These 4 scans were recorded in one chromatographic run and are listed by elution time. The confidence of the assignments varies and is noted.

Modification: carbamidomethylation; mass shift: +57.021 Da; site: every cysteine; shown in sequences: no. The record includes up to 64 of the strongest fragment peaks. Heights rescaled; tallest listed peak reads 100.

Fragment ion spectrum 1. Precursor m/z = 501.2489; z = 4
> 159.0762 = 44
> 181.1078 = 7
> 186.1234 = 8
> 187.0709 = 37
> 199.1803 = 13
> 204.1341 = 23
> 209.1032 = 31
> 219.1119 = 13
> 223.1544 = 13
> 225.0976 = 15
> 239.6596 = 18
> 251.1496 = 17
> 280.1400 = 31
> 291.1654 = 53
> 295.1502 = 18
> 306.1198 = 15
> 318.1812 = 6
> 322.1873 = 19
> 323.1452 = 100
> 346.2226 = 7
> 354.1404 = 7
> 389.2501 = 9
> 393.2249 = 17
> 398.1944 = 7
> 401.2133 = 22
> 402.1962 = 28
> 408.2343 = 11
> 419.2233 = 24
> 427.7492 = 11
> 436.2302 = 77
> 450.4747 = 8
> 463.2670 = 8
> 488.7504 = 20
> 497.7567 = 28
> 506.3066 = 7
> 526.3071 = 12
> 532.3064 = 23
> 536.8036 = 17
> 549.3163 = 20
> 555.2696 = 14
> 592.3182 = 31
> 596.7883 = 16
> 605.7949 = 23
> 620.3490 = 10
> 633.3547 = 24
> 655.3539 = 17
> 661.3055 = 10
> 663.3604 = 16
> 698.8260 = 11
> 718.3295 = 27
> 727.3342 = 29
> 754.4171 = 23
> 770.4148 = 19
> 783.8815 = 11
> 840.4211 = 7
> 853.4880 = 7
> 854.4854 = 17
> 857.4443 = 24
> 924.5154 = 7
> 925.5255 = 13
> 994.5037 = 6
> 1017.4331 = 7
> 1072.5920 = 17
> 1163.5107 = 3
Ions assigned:
y2 +GK	204.1341
y3 +S	291.1654
y4 +Q	419.2233
y5 +L	532.3064
y6 +T	633.3547
y7 +H	770.4148
y8 +S	857.4443
y9 +H	994.5037
y9++	497.7567
y10++ +D	555.2696
y11++ +T	605.7949
y13++ +GE	698.8260
y14++ +G	727.3342
y15++ +L	783.8815
y16++ +L	840.4211
b3 +[Carbamyl]-AAH	323.1452
b4 +L	436.2302
b5 +L	549.3163
b7 +GG	663.3604
y2-H2O	186.1234
y4-H2O	401.2133
y4-NH3	402.1962
y9-H2O++	488.7504
y11-H2O++	596.7883
y12-H2O++	661.3055
y14-H2O++	718.3295
a3	295.1502
a4	408.2343
internal GE-CO	159.0762
internal AH-CO	181.1078
internal GE	187.0709
internal AH	209.1032
internal HL-CO	223.1544
internal HS	225.0976
internal HL	251.1496
internal AHL	322.1873
internal TDH	354.1404
Best hit: [Carbamyl]-AAHLLGGETDHSHTLQSGK
Estimated confidence: 85%
Molecular formula: C83H132N28O30 | Measured neutral mass: 2000.966 Da | Residues whose order the peaks leave open: A1-H3, G18-K19

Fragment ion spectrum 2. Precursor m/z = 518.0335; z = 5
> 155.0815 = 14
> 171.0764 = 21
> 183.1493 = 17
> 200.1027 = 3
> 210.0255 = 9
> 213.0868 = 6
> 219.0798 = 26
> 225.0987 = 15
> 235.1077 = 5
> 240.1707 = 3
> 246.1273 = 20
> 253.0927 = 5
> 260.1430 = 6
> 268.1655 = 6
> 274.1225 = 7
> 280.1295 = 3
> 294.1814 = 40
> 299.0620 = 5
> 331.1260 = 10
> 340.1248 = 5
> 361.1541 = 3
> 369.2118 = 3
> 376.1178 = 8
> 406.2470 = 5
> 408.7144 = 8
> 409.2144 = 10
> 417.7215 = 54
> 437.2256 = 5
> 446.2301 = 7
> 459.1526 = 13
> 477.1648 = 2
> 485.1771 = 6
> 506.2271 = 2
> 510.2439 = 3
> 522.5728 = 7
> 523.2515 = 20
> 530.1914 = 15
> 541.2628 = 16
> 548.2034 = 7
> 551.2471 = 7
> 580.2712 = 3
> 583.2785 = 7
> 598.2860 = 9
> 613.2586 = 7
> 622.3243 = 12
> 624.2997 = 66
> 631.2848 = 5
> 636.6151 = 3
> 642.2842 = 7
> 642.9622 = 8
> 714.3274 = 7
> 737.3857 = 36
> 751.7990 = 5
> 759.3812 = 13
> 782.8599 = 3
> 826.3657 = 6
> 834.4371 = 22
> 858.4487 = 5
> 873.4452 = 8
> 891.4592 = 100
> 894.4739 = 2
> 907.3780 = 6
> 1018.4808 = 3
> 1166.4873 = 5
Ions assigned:
y3 +MKK	406.2470
y5 +SE	622.3243
y6 +H	759.3812
y7 +V	858.4487
y8 +C	1018.4808
y9++ +F	583.2785
y11++ +DF	714.3274
y12++ +H	782.8599
y13++ +S	826.3657
y13+++	551.2471
y15+++ +CL	642.2842
b3 +DME	376.1178
b4 +T	477.1648
b5 +A	548.2034
b4-H2O	459.1526
b5-H2O	530.1914
a2	219.0798
Best hit: DMETALCLSHDFFCVHSEMKK via the M+1 peak
Estimated confidence: 99%
Molecular formula: C110H169N29O35S4 | Measured neutral mass: 2585.131 Da (M+1 peak) | Residues whose order the peaks leave open: D1-E3, C7-L8, D11-F12, S17-E18, M19-K21

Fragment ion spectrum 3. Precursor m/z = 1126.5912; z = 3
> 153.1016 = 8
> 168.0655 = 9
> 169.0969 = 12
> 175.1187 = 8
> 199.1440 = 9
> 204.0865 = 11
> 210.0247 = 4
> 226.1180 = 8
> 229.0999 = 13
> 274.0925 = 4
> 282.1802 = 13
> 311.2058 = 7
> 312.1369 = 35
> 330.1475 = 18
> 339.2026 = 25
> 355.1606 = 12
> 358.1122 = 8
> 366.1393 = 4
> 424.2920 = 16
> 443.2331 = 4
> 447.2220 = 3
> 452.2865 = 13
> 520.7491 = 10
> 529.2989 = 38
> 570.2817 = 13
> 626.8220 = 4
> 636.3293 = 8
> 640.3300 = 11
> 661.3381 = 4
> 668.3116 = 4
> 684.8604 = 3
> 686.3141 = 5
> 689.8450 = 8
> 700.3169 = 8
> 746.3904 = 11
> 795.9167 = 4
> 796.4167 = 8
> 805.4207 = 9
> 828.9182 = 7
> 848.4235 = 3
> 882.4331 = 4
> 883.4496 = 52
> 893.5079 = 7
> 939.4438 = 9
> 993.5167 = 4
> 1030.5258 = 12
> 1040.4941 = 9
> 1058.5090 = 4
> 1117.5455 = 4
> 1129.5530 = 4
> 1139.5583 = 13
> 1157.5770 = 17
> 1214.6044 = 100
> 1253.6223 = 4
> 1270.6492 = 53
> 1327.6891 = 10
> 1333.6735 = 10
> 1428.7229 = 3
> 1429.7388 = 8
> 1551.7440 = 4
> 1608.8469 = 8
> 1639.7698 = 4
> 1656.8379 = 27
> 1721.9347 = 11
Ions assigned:
y5	529.2989
y8 +PEQ	883.4496
y9 +F	1030.5258
y10 +S	1117.5455
y11 +P	1214.6044
y12 +L	1327.6891
y13 +T	1428.7229
y15 +PM	1656.8379
y15++	828.9182
b6	700.3169
b10	1058.5090
b11 +V	1157.5770
b12 +L	1270.6492
b16	1608.8469
b17 +L	1721.9347
y6-NH3	640.3300
b4-H2O++	229.0999
b9-H2O	939.4438
b10-H2O	1040.4941
b10-H2O++	520.7491
b11-H2O	1139.5583
b11-H2O++	570.2817
b12-NH3	1253.6223
b12-H2O++	626.8220
b16-H2O++	795.9167
b16-NH3++	796.4167
internal PA	169.0969
internal PQ	226.1180
internal LPA	282.1802
internal PMT-H2O	312.1369
internal PMT	330.1475
internal PALG	339.2026
internal PEQ	355.1606
internal LPMT	443.2331
internal PALGL	452.2865
internal PSFPEQ	686.3141
Best hit: SH[Oxidation]HPPQGTVTVLPALGLPMTLPSFPEQPVGEK
Estimated confidence: 10%
Next best: SHH[Oxidation]PPQGTVTVLPALGLPMTLPSFPEQPVGEK [10%]; SHHP[Oxidation]PQGTVTVLPALGLPMTLPSFPEQPVGEK [10%]; SHHPP[Oxidation]QGTVTVLPALGLPMTLPSFPEQPVGEK [10%]
Measured neutral mass: 3376.752 Da

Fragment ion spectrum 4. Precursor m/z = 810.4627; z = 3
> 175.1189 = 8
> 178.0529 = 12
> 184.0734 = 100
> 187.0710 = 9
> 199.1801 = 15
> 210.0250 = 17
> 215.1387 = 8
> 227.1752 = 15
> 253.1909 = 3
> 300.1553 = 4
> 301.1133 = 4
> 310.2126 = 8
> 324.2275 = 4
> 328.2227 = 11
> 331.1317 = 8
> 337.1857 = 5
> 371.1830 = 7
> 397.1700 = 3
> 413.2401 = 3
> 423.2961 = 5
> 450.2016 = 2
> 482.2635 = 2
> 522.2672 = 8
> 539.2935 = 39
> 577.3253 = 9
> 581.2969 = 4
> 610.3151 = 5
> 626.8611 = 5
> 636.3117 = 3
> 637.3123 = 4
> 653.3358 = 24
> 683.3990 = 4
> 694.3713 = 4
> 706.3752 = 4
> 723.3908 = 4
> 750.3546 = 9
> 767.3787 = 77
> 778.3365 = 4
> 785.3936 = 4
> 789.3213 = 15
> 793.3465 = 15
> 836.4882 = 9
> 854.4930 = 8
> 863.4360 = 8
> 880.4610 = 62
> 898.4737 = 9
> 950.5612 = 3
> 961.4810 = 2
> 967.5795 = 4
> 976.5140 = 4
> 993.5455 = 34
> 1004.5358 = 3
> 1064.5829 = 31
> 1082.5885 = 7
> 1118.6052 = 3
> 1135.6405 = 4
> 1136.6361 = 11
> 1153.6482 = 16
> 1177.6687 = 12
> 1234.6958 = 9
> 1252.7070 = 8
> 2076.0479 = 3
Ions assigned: none
Best hit: no confident match
Measured neutral mass: 2428.366 Da

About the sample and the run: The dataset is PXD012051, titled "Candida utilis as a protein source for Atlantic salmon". Organism: Salmo salar. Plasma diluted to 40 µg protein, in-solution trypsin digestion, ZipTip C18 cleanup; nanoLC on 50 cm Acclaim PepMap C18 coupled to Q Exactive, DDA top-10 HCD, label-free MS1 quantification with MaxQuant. The sample: material: blood plasma. Protease for the digest: trypsin. The instrument was Q Exactive.